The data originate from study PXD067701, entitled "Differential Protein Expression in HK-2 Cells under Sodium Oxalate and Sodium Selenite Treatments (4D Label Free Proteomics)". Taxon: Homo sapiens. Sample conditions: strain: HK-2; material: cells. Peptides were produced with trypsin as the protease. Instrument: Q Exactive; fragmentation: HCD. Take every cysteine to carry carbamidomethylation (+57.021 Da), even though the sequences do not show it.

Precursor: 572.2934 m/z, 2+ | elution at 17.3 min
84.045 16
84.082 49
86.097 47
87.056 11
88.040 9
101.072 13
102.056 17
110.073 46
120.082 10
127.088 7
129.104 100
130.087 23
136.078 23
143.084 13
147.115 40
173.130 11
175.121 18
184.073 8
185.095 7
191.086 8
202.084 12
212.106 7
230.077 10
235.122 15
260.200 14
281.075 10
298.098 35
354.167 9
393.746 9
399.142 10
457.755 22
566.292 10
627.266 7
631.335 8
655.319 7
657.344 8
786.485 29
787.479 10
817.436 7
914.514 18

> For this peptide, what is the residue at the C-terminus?
K, lysine.

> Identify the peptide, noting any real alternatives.
NDPSVQQDIK
P(correct): 99%

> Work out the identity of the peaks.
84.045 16 imm(Q-17)
84.082 49 imm(K-17)
86.097 47 imm(L/I)
87.056 11 a1
88.040 9 imm(D)
101.072 13 imm(Q)
102.056 17 ?
110.073 46 ?
120.082 10 ?
127.088 7 ?
129.104 100 y1-18
130.087 23 y1-17
136.078 23 ?
143.084 13 ?
147.115 40 y1
173.130 11 ?
175.121 18 ?
184.073 8 ?
185.095 7 ?
191.086 8 ?
202.084 12 a2
212.106 7 ?
230.077 10 b2
235.122 15 ?
260.200 14 y2
281.075 10 ?
298.098 35 ?
354.167 9 ?
393.746 9 ?
399.142 10 ?
457.755 22 y8^2
566.292 10 ?
627.266 7 ?
631.335 8 y5
655.319 7 ?
657.344 8 ?
786.485 29 ?
787.479 10 ?
817.436 7 y7
914.514 18 ?